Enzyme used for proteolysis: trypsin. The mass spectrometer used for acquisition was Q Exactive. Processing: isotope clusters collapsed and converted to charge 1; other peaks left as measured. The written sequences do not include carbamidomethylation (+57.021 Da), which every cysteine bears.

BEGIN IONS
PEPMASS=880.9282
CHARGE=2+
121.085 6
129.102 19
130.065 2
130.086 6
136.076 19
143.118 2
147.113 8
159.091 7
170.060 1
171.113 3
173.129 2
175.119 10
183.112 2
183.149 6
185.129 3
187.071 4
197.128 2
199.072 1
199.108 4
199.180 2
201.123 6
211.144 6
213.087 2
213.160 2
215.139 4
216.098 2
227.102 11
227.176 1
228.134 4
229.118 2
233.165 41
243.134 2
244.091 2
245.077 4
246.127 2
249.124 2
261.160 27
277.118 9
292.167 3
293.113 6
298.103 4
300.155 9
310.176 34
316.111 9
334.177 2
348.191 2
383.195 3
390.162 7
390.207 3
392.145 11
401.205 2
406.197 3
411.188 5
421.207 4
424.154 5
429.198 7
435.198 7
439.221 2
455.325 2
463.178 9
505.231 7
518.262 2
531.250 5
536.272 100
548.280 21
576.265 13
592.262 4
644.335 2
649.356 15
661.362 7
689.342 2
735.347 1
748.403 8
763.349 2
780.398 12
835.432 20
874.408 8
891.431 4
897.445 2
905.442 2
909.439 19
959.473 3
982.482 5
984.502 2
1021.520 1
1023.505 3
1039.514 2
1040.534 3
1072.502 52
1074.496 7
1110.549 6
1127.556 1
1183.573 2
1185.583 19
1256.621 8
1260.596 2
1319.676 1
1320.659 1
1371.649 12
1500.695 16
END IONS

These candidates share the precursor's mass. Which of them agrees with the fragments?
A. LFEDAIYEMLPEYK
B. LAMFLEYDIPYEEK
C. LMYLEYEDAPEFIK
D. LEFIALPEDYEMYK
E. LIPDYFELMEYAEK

A, that is, LFEDAIYEMLPEYK. Matches among the b and y ions: 17 for A, 2 for B, 1 for C, 6 for D and 2 for E.

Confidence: 99%
Peak annotations:
mz,ion
129.102,y1-H2O
130.086,y1-NH3
136.076,imm(Y)
147.113,y1
183.149,LP-CO internal
185.129,AI internal
187.071,DA internal
199.108,PE-CO internal
211.144,LP internal
227.102,PE internal
233.165,a2
245.077,ED internal
249.124,FE-CO internal
261.160,b2
277.118,FE internal
292.167,y2-H2O
293.113,YE internal
298.103,EDA-H2O internal
300.155,DAI internal
310.176,y2
316.111,EDA internal
348.191,AIY internal
390.207,b3
392.145,FED internal
406.197,IYE internal
421.207,y3-H2O
424.154,YEM internal
429.198,EDAI internal
439.221,y3
505.231,b4
518.262,y4-H2O
536.272,y4
576.265,b5
649.356,y5
689.342,b6
780.398,y6
891.431,y7-H2O
909.439,y7
1072.502,y8
1185.583,y9
1256.621,y10
1371.649,y11
1500.695,y12